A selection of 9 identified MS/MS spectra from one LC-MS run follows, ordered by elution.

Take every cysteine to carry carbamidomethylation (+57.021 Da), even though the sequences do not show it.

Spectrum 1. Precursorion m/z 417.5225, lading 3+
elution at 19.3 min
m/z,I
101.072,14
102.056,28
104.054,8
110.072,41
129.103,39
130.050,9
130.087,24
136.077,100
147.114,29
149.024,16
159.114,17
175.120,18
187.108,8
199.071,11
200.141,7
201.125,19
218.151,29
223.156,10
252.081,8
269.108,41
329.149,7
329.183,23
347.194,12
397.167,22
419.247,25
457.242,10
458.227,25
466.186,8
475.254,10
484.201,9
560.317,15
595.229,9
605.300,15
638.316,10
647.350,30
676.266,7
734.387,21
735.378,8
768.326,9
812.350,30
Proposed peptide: MHQSEYQEAK (0.99)
Modified residues: none
Elemental formula: C52H79N15O19S
Monoisotopic mass: 1249.5397 Da
Precursor mass error: +4.7 ppm
Explained intensity: 67%
Protein: HIG1 domain-containing protein (CAALFM_C108610CA, Q59QA9)
Residues whose order the peaks leave open: M1-H2
Matched peaks:
Q immonium	101.072
E immonium	102.056
M immonium	104.054
H immonium	110.072
y1-H2O	129.103
y1-NH3	130.087
Y immonium	136.077
y1	147.114
y2-H2O	200.141
y2-NH3	201.125
y2	218.151
b2	269.108
int. QEA	329.149
y3-H2O	329.183
y3	347.194
b3	397.167
y4-H2O	457.242
y4-NH3	458.227
b4-H2O	466.186
y4	475.254
b4	484.201
b5-H2O	595.229
y5	638.316

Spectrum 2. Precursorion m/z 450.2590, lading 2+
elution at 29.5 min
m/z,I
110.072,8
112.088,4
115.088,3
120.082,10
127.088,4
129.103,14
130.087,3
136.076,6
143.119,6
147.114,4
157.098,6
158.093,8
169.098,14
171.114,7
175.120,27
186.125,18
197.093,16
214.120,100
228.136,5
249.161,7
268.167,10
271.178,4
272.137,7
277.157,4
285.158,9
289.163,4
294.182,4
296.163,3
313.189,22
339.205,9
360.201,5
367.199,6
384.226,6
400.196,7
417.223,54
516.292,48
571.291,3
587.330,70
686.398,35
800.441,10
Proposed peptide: VNVAVGAGGR (0.99)
Modified residues: none
Elemental formula: C37H66N14O12
Monoisotopic mass: 898.4985 Da
Precursor mass error: +5.5 ppm
Explained intensity: 84%
Protein: NAD-dependent epimerase/dehydratase domain-containing protein (CAALFM_C301610WA, A0A1D8PJA6)
Residues whose order the peaks leave open: none
Matched peaks:
R-NH3 immonium	112.088
int. VG-CO	129.103
int. VA-CO	143.119
int. VG	157.098
y1-NH3	158.093
int. VA	171.114
y1	175.120
a2	186.125
b2-NH3	197.093
b2	214.120
int. AVG	228.136
y3-NH3	272.137
int. NVA	285.158
y3	289.163
b3-NH3	296.163
b3	313.189
y4	360.201
b4-NH3	367.199
b4	384.226
y5-NH3	400.196
y5	417.223
y6	516.292
y7	587.330
y8	686.398
y9	800.441

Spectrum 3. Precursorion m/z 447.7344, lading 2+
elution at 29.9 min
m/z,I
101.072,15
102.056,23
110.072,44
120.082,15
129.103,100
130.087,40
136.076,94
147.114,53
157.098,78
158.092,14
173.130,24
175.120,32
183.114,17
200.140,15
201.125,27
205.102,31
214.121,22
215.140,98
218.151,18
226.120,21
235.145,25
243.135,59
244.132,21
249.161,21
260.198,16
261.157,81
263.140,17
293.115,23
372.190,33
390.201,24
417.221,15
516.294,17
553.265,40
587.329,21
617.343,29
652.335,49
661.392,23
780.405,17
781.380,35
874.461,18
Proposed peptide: IEVYENK (0.99)
Modified residues: none
Elemental formula: C40H63N9O14
Monoisotopic mass: 893.4494 Da
Precursor mass error: +5.4 ppm
Explained intensity: 60%
Protein: Nat2p (NAT2, A0A1D8PG06)
Residues whose order the peaks leave open: none
Matched peaks:
E immonium	102.056
y1-H2O	129.103
y1-NH3	130.087
Y immonium	136.076
y1	147.114
a2	215.140
int. VY-CO	235.145
b2	243.135
y2-NH3	244.132
y2	261.157
int. VY	263.140
int. YE	293.115
y3-H2O	372.190
y3	390.201
y4	553.265
y5	652.335
y6	781.380

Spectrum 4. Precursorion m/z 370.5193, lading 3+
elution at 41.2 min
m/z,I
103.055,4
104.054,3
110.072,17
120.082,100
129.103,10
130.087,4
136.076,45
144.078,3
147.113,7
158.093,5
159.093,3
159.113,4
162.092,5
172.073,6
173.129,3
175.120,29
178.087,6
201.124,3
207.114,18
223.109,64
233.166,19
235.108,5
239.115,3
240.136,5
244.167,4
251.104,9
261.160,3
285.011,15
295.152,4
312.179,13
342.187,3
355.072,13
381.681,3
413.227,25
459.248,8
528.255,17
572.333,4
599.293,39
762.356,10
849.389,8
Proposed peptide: LFSYADTHR (0.99)
Modified residues: none
Elemental formula: C50H72N14O15
Monoisotopic mass: 1108.5302 Da
Precursor mass error: +5.3 ppm
Explained intensity: 79%
Protein: Peroxisomal catalase (CAT1, O13289)
Residues whose order the peaks leave open: L1-F2
Matched peaks:
H immonium	110.072
F immonium	120.082
Y immonium	136.076
y1-NH3	158.093
y1	175.120
y3++	207.114
int. SY-CO	223.109
a2	233.166
int. FS	235.108
int. TH	239.115
int. SY	251.104
b2	261.160
y2-NH3	295.152
y2	312.179
y6++	381.681
y3	413.227
y4	528.255
y5	599.293
y6	762.356
y7	849.389

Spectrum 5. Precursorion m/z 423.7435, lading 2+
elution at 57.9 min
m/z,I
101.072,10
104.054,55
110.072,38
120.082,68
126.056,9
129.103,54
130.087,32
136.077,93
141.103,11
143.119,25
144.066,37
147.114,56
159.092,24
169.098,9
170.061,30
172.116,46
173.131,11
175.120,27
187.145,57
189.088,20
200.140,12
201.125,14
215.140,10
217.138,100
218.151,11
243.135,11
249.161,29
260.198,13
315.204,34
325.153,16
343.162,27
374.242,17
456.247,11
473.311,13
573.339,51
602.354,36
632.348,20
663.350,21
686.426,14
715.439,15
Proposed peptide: MIEVNIK (0.99)
Modified residues: none
Elemental formula: C37H67N9O11S
Monoisotopic mass: 845.4681 Da
Precursor mass error: +5.2 ppm
Explained intensity: 38%
Protein: Type II HSP40 co-chaperone (SIS1, Q59V92)
Residues whose order the peaks leave open: none
Matched peaks:
M immonium	104.054
y1-H2O	129.103
y1-NH3	130.087
y1	147.114
a2	217.138
y2	260.198
int. EVN-H2O	325.153
int. EVN	343.162
y3	374.242
int. IEVN	456.247
y4	473.311
y5	602.354
y6	715.439

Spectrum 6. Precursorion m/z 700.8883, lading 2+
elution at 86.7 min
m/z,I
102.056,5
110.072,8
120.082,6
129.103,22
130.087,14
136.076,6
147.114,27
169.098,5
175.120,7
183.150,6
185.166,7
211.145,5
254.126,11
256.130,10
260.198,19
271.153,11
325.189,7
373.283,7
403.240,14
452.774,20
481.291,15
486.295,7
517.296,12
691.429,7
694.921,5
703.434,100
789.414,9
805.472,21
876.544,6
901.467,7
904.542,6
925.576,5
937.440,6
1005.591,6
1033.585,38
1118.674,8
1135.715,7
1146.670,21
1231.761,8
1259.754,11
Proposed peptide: VSSILTAENPLEK (0.90)
Modified residues: none
Elemental formula: C61H105N15O22
Monoisotopic mass: 1399.7559 Da
Precursor mass error: +4.4 ppm
Explained intensity: 19%
Protein: DNA-directed RNA polymerase I subunit (CAALFM_C201070WA, Q5AD50)
Residues whose order the peaks leave open: V1-L5, T6-N9, P10-E12
Matched peaks:
E immonium	102.056
y1-H2O	129.103
y1-NH3	130.087
y1	147.114
b2-H2O	169.098
b3-H2O	256.130
y4	486.295
y8	901.467

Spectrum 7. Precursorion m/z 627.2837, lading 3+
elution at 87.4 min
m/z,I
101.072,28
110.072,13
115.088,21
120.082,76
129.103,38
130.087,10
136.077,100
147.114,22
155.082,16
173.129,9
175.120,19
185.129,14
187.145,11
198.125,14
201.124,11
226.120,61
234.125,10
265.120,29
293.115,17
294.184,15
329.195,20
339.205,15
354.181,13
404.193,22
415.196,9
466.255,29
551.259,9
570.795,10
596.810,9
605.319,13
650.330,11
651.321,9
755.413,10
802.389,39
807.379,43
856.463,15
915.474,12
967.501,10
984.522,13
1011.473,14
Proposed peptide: YENFDSLGFPEDHPGR (0.90)
Modified residues: none
Elemental formula: C84H114N22O28
Monoisotopic mass: 1878.8173 Da
Precursor mass error: +6.4 ppm
Explained intensity: 49%
Protein: Phenylalanine--tRNA ligase, mitochondrial (MSF1, Q5AD28)
Residues whose order the peaks leave open: Y1-E2, N3-L7, G8-F9, P10-D12, P14-G15
Matched peaks:
H immonium	110.072
F immonium	120.082
Y immonium	136.077
int. PG	155.082
int. SL-CO	173.129
y1	175.120
int. SL	201.124
a2	265.120
b2	293.115
y3	329.195
y7++	404.193
y4	466.255
y7	807.379
y9	1011.473
Probable second peptide in the scan: QANTPGVPQQTSFQVFK [z=3] - y1 147.114, y2 294.184, b4 415.196, y6 755.413, y7 856.463, y8 984.522

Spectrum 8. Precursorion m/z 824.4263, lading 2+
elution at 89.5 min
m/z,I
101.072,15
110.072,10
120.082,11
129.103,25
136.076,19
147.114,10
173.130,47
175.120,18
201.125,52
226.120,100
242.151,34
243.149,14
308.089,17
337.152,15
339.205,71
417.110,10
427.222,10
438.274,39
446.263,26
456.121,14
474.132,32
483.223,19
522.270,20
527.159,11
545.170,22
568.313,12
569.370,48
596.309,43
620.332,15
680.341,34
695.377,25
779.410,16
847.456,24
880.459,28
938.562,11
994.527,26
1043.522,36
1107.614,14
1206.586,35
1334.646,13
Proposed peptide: TVLQYYTVGTPYSR (0.99)
Modified residues: none
Elemental formula: C76H114N18O23
Monoisotopic mass: 1646.8304 Da
Precursor mass error: +4.6 ppm
Explained intensity: 32%
Protein: Alpha/beta hydrolase fold-3 domain-containing protein (CAALFM_C200060CA, Q59L46)
Residues whose order the peaks leave open: T1-V2, G9-T10, P11-S13
Matched peaks:
Q immonium	101.072
Y immonium	136.076
a2	173.130
y1	175.120
b2	201.125
y4	522.270
y6	680.341
y7	779.410
y8	880.459
y9	1043.522
y10	1206.586
y11	1334.646

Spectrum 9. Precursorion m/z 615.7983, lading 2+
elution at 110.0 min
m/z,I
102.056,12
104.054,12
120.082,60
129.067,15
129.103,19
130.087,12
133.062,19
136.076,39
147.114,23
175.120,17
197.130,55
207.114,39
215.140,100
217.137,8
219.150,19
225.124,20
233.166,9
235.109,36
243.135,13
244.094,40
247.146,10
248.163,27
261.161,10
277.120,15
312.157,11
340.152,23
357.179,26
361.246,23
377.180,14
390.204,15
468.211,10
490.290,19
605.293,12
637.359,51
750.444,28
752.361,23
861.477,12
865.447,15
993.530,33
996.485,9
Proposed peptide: AYMLFLDSDR (0.99)
Modified residues: none
Elemental formula: C55H83N13O17S
Monoisotopic mass: 1229.5751 Da
Precursor mass error: +5.7 ppm
Explained intensity: 29%
Protein: RuvB-like helicase 2 (RVB2, Q5AGZ9)
Residues whose order the peaks leave open: A1-Y2, L6-D7, S8-D9
Matched peaks:
M immonium	104.054
F immonium	120.082
Y immonium	136.076
y1	175.120
a2	207.114
b2	235.109
y3	377.180
y5	605.293
y6	752.361
y7	865.447
y8	996.485

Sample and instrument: The analysed material came from Candida albicans. Sample conditions: material: isolated mitochondria; extract: FASP trypsin digest. Proteins were cut into peptides with trypsin. The peptide ions were fragmented by HCD; the mass spectrometer was LTQ Orbitrap Elite.